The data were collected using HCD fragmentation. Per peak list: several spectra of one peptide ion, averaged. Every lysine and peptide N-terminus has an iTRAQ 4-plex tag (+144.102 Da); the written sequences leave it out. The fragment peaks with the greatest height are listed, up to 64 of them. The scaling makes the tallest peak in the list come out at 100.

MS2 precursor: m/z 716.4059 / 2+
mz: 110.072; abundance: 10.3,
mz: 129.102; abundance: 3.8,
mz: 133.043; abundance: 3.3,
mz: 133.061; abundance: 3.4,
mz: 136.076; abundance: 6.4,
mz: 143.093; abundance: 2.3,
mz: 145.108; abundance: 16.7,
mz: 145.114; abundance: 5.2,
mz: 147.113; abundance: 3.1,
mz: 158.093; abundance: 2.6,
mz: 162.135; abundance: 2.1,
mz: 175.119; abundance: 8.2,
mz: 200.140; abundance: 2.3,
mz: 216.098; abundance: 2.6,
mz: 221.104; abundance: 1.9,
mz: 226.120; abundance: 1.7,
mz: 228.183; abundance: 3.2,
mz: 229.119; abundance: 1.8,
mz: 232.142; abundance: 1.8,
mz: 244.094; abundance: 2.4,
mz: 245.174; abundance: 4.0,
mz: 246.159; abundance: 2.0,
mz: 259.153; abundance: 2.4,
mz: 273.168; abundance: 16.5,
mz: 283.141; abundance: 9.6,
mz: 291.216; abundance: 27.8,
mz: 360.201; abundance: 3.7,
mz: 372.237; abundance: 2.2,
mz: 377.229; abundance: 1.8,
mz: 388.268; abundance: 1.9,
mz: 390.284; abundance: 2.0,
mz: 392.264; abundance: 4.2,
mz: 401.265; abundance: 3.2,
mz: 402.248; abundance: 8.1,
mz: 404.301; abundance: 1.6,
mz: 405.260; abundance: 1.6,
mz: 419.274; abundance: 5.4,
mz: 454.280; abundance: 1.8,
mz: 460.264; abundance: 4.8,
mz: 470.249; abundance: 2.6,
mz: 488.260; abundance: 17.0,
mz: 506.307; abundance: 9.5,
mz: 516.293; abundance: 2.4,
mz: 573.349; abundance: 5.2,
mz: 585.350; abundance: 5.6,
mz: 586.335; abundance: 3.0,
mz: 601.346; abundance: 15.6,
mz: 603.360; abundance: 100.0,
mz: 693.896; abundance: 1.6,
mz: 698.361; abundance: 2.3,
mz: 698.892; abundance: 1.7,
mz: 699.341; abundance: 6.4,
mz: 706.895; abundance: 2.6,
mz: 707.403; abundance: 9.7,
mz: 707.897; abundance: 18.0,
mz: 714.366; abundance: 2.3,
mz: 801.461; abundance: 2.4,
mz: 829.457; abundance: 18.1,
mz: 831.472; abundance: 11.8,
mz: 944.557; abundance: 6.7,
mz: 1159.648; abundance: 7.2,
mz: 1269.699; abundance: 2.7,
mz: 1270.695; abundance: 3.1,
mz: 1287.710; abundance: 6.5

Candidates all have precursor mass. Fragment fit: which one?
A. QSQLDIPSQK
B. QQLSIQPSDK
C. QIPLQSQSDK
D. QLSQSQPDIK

The peptide is QSQLDIPSQK (A). Matches (b and y ions) = 12 for A, 6 for B, 3 for C and 6 for D.

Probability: 0.99
Annotated peaks:
145.108	whole tag
216.098	int. SQ
229.119	int. LD
245.174	a_1
273.168	b_1
291.216	y_1
360.201	b_2
401.265	y_2-H2O
402.248	y_2-NH3
419.274	y_2
460.264	a_3
470.249	b_3-H2O
488.260	b_3
506.307	y_3
573.349	a_4
585.350	y_4-H2O
586.335	y_4-NH3
601.346	b_4
603.360	y_4
698.361	b_5-H2O
699.341	b_5-NH3
707.403	prec-H2O++
707.897	prec-NH3++
801.461	a_6
829.457	b_6
831.472	y_6
944.557	y_7
1159.648	y_9